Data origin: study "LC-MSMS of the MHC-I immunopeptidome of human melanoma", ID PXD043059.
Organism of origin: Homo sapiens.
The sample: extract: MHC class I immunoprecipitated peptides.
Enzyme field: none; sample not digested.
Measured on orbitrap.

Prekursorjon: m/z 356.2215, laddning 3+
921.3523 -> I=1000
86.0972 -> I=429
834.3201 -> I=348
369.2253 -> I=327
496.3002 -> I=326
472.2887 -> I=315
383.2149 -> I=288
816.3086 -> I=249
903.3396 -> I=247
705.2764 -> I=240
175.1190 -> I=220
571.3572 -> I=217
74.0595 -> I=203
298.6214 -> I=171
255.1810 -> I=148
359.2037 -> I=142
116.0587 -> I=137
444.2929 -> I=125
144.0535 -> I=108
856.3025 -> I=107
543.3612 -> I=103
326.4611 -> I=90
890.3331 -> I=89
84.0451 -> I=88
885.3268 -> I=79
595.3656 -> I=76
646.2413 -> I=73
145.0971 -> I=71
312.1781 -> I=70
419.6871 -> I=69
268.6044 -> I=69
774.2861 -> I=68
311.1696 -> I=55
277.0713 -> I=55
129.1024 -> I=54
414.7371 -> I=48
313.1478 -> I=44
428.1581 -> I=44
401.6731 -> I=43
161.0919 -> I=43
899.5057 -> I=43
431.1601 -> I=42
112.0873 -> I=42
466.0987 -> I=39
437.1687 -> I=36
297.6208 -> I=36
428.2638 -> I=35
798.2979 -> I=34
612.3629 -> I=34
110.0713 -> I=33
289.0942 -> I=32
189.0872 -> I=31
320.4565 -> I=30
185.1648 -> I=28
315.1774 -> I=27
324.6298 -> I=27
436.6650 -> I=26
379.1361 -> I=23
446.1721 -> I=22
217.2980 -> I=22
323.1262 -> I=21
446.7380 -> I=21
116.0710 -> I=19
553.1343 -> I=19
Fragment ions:
* 175.1190 = y1 +R
* 312.1781 = y2 +H
* 383.2149 = y3 +A
* 496.3002 = y4 +I
* 595.3656 = y5 +V
* 359.2037 = b3 +RTT
* 472.2887 = b4 +I
* 571.3572 = b5 +V
* 444.2929 = a4
* 543.3612 = a5
* 74.0595 = immonium T
* 86.0972 = immonium L/I
* 110.0713 = immonium H
* 112.0873 = immonium R-NH3
Peptide: RTTIVIAHR
Reliability: high, 99%
Modified residues: none | Theoretical neutral mass: 1065.6407 Da | Share of listed intensity explained: 35% | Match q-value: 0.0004 | Residues whose order the peaks leave open: R1-T3